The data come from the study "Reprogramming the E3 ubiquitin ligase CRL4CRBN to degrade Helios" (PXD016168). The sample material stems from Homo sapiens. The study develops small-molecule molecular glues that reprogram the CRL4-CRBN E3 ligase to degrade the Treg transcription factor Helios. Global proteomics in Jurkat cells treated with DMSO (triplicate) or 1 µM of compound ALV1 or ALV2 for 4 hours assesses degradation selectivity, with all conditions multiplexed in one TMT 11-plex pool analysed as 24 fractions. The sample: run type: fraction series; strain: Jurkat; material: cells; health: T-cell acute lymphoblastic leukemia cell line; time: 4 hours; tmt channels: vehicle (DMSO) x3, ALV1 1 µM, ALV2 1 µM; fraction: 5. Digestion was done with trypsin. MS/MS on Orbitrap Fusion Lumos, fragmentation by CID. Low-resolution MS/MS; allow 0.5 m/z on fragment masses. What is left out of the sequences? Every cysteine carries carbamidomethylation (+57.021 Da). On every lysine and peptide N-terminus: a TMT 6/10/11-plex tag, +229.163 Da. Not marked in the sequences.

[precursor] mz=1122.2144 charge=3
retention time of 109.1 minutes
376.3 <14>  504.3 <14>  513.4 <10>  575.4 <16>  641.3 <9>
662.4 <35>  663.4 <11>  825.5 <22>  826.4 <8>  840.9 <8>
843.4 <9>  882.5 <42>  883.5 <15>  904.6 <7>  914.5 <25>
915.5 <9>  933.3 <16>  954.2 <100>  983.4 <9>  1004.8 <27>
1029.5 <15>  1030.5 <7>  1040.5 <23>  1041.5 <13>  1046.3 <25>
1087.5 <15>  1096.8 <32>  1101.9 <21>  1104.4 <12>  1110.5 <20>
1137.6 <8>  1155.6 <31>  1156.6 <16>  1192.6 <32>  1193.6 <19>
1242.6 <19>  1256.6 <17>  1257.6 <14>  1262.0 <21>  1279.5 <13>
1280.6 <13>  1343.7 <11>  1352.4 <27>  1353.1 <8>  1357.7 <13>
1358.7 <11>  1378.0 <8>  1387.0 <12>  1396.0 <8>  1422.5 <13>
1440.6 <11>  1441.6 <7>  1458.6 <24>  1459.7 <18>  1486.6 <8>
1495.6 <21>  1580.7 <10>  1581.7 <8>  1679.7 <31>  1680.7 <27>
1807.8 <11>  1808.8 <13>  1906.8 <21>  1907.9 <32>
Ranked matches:
1. SPVQCIDYSGDEVQVTTTDGTGYSAQK	very strong, 99%
PTMs: only the fixed ones | Formula: C137[13C]8H228N34[15N]2O53S | Calculated monoisotopic mass: 3363.6182 Da | Explained intensity: 80% | Bonds covered: 21 of 26 | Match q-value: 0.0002 | Protein's organism: Homo sapiens | Order not shown by the fragments: S1-V3, C5-I6, G10-E12
Marked peaks:
* 376.3 = y1
* 504.3 = y2
* 575.4 = y3
* 662.4 = y4
* 825.5 = y5
* 882.5 = y6
* 983.4 = y7
* 1040.5 = y8
* 1155.6 = y9
* 1256.6 = y10
* 1357.7 = y11
* 1458.6 = y12
* 843.4 = y14++
* 1087.5 = y19++
* 513.4 = b3
* 641.3 = b4
* 914.5 = b6
* 1029.5 = b7
* 1192.6 = b8
* 1279.5 = b9
* 1580.7 = b12
* 1679.7 = b13
* 1807.8 = b14
* 904.6 = b14++
* 1906.8 = b15
* 954.2 = b15++
* 1004.8 = b16++
* 1352.4 = b23++
* 1396.0 = b24++
* 1495.6 = b26++
* 1137.6 = y9-H2O
* 1440.6 = y12-H2O
* 1096.8 = b18-H2O++
* 663.4 = y4 M+1
* 826.4 = y5 M+1
* 883.5 = y6 M+1
* 915.5 = b6 M+1
* 1030.5 = b7 M+1
* 1041.5 = y8 M+1
* 1156.6 = y9 M+1
* 1193.6 = b8 M+1
* 1257.6 = y10 M+1
* 1280.6 = b9 M+1
* 1358.7 = y11 M+1
* 1441.6 = y12-H2O M+1
* 1459.7 = y12 M+1
* 1581.7 = b12 M+1
* 1680.7 = b13 M+1
* 1808.8 = b14 M+1